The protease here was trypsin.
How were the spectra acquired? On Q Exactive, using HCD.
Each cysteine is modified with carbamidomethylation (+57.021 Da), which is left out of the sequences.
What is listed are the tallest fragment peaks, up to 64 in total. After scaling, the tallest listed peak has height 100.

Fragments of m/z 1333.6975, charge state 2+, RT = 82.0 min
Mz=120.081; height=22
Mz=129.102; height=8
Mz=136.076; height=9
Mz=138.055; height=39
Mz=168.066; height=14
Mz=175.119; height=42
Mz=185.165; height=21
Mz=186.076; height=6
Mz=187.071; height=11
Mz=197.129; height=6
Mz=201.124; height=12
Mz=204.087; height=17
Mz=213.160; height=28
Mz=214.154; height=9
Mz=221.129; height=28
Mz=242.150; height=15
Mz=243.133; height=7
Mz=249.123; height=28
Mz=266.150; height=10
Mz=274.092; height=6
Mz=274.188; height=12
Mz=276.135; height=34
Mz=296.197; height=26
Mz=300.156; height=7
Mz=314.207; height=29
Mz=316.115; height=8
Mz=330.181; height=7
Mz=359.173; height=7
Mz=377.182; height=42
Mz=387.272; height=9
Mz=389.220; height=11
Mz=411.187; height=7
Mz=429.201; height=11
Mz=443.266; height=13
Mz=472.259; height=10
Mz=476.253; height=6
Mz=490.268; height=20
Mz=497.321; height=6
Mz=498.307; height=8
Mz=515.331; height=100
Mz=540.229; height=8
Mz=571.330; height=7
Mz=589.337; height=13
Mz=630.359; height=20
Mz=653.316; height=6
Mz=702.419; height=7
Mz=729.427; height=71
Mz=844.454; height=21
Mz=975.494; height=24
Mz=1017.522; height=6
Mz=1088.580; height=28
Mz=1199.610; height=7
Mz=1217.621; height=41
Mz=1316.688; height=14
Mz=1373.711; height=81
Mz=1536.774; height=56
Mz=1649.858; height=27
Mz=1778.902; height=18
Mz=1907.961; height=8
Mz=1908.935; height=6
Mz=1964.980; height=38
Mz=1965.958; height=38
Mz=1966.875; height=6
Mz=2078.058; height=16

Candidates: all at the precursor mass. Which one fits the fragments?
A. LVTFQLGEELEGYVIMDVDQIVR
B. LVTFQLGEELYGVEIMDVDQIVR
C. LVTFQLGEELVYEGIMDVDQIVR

The answer is LVTFQLGEELYGVEIMDVDQIVR, option B.

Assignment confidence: very strong, 99%
Peak annotations: imm. F 120.081; imm. Y 136.076; y1+ 175.119; a2+ 185.165; int(GE) 187.071; int(VT) 201.124; b2+ 213.160; int(QL-CO) 214.154; int(TF-CO) 221.129; int(QL) 242.150; int(EL) 243.133; int(TF) 249.123; y2+ 274.188; int(FQ) 276.135; b3-H2O+ 296.197; int(LGE) 300.156; b3+ 314.207; int(GEE) 316.115; int(TFQ-H2O) 359.173; int(TFQ) 377.182; y3+ 387.272; int(FQL) 389.220; int(LGEE) 429.201; b4-H2O+ 443.266; int(VTFQ) 476.253; int(TFQL) 490.268; y4-H2O+ 497.321; y4-NH3+ 498.307; y4+ 515.331; b5-H2O+ 571.330; b5+ 589.337; y5+ 630.359; b6+ 702.419; y6+ 729.427; y7+ 844.454; y8+ 975.494; b9+ 1017.522; y9+ 1088.580; y10-H2O+ 1199.610; y10+ 1217.621; y11+ 1316.688; y12+ 1373.711; y13+ 1536.774; y14+ 1649.858; y15+ 1778.902; y16+ 1907.961; y17+ 1964.980; y18+ 2078.058